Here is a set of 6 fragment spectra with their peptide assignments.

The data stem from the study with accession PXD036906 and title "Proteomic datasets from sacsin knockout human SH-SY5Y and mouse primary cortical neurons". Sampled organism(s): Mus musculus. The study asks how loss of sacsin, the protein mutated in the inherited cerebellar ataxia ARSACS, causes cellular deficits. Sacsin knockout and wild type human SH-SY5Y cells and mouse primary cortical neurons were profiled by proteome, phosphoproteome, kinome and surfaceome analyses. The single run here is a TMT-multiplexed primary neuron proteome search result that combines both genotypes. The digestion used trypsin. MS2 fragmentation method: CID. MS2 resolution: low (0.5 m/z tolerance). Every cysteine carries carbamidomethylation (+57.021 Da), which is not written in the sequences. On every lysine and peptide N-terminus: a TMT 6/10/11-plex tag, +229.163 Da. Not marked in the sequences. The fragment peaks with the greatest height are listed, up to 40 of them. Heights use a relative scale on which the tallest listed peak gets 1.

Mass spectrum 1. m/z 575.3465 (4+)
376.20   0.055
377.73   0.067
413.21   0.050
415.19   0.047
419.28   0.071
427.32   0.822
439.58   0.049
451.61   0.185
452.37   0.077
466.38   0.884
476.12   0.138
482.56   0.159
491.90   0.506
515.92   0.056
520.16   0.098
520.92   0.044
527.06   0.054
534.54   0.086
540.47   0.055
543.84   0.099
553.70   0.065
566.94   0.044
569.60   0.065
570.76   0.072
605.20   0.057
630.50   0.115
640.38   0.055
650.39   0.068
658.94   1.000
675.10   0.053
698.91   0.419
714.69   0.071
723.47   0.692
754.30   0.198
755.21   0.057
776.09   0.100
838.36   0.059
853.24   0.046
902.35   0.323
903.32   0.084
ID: LAILGGVEGKPAENDK
Posterior probability: 99%
Formula: C94[13C]12H179N22[15N]3O30 | Calculated mass: 2297.3563 Da | Protein: Ectonucleoside triphosphate diphosphohydrolase 6 (Entpd6, Q3U0P5) | Location: 276-291 | Order not fixed by the main ion series: L1-L4, P11-E13, N14-D15
Peak identities: 376.20 -> y1, 427.32 -> b7^2, 451.61 -> y6^2, 482.56 -> y9^3 or b8-18^2, 491.90 -> b8^2, 520.16 -> b9^2, 605.20 -> y3, 630.50 -> y7^2, 640.38 -> b4, 658.94 -> y8^2, 698.91 -> b10^2, 723.47 -> y9^2, 754.30 -> b6, 755.21 -> b6 M+1, 902.35 -> y6, 903.32 -> y6 M+1

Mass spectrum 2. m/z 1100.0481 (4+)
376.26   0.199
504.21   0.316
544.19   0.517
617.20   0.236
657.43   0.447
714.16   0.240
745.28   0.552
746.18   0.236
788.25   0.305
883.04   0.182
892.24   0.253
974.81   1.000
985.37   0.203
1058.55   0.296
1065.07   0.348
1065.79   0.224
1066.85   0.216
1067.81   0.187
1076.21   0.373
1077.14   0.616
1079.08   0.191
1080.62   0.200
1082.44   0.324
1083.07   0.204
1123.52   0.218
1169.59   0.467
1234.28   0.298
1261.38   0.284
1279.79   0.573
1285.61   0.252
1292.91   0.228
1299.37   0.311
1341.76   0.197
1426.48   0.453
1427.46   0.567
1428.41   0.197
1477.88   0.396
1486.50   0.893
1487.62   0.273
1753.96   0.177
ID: GELQMWPELLPQLCNLLNSEDYNTCEGAFGALQK
Posterior probability: 90%
Formula: C188[13C]8H304N46[15N]2O60S3 | Calculated mass: 4396.1584 Da | Protein: Transportin-2 (Tnpo2, Q99LG2) | Location: 119-152 | Order not fixed by the main ion series: G1-M5, W6-L10, P11-L13, C14-L16, L17-A28, G30-A31
Peak identities: 376.26 -> y1, 504.21 -> y2, 617.20 -> y3, 657.43 -> b4 or b9^2, 745.28 -> y5, 746.18 -> y5 M+1, 788.25 -> b5, 883.04 -> b13^2, 892.24 -> y6, 1123.52 -> y18^2, 1285.61 -> a9, 1426.48 -> b10, 1486.50 -> y24^2

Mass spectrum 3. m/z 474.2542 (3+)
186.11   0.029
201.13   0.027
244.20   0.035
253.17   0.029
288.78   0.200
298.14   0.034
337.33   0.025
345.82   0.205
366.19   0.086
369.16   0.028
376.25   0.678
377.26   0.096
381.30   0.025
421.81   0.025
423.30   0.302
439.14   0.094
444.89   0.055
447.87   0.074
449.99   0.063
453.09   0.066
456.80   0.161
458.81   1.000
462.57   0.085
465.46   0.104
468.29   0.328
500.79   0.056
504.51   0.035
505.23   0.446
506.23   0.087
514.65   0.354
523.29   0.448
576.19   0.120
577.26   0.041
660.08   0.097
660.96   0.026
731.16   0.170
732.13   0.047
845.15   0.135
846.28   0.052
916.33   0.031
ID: WDEANAEK
Posterior probability: 99%
Formula: C57[13C]8H99N13[15N]2O20 | Calculated mass: 1419.7400 Da | Protein: Oxysterol-binding protein 1 (Osbp, Q3B7Z2) | Location: 727-734 | Order not fixed by the main ion series: W1-E3
Peak identities: 253.17 -> y2^2, 288.78 -> y3^2, 345.82 -> y4^2, 366.19 -> b4^2, 376.25 -> y1, 377.26 -> y1 M+1, 381.30 -> y5^2, 423.30 -> b5^2, 458.81 -> b6^2, 468.29 -> precursor-18^3, 505.23 -> y2, 506.23 -> y2 M+1, 523.29 -> b7^2, 576.19 -> y3, 577.26 -> y3 M+1, 660.08 -> b3, 660.96 -> b3 M+1, 731.16 -> b4, 732.13 -> b4 M+1, 845.15 -> b5, 846.28 -> b5 M+1, 916.33 -> b6

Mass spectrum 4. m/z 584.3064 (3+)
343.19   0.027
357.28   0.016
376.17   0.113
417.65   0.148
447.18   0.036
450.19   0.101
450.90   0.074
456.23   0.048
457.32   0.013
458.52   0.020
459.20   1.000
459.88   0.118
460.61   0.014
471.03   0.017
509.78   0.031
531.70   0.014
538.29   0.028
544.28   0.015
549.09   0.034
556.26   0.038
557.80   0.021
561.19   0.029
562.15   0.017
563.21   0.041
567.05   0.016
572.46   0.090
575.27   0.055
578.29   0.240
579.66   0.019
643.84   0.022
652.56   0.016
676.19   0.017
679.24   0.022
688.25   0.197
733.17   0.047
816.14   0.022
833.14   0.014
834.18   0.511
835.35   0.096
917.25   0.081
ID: SGMDLTPGSDNAK
Posterior probability: 99%
Formula: C67[13C]8H125N17[15N]2O26S | Calculated mass: 1749.8973 Da | Protein: Astrotactin-1 (Astn1, Q61137) | Location: 282-294 | Order not fixed by the main ion series: S1-L5, P7-S9
Peak identities: 376.17 -> y1, 417.65 -> b6^2, 447.18 -> y2, 450.19 -> y7-18^2, 459.20 -> y7^2, 509.78 -> y8^2, 538.29 -> b9^2, 561.19 -> y3, 578.29 -> precursor-18^3, 643.84 -> b11-18^2, 679.24 -> b12-18^2, 688.25 -> b12^2, 733.17 -> b5, 834.18 -> b6, 835.35 -> b6 M+1, 917.25 -> y7

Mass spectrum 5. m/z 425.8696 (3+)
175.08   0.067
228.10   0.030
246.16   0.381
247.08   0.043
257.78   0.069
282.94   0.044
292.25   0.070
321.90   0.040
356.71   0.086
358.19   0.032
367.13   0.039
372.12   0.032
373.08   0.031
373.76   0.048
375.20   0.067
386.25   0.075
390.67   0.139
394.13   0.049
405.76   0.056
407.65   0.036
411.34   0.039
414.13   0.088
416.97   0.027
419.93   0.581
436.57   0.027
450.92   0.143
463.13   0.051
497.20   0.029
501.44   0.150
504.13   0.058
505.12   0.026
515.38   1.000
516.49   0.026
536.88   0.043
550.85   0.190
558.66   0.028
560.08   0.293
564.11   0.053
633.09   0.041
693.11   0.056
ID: HSEETCQR
Posterior probability: 99%
Formula: C47[13C]4H83N16[15N]O19S | Calculated mass: 1274.5876 Da | Protein: NAD(+) hydrolase SARM1 (Sarm1, Q6PDS3) | Location: 194-201 | Order not fixed by the main ion series: S2-E3, C6-Q7
Peak identities: 175.08 -> y1, 356.71 -> b4^2, 367.13 -> b1, 419.93 -> precursor-18^3, 463.13 -> y3, 564.11 -> y4, 693.11 -> y5

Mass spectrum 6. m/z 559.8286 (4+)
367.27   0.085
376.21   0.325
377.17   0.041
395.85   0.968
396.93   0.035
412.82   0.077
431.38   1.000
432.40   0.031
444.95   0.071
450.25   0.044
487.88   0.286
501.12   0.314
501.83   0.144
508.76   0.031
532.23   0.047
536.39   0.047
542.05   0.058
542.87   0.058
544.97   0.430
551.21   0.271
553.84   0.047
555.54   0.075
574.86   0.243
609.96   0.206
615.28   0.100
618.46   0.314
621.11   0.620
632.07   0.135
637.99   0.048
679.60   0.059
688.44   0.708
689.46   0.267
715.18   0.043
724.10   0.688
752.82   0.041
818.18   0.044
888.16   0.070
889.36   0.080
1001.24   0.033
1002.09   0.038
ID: GYPPEDIFNLAGKK
Posterior probability: 99%
Formula: C96[13C]12H169N20[15N]3O27 | Calculated mass: 2235.2872 Da | Protein: N-acetylneuraminate-9-phosphate synthase (Nans, Q99J77) | Location: 321-334 | Order not fixed by the main ion series: G1-Y2, P3-I7
Peak identities: 367.27 -> y2^2, 376.21 -> y1, 377.17 -> y1 M+1, 395.85 -> y3^2, 431.38 -> y4^2, 450.25 -> b2, 487.88 -> y5^2, 501.12 -> b7^2, 544.97 -> y6^2, 555.54 -> precursor-18^4, 574.86 -> b8^2, 618.46 -> y7^2, 632.07 -> b9^2, 688.44 -> b10^2, 724.10 -> b11^2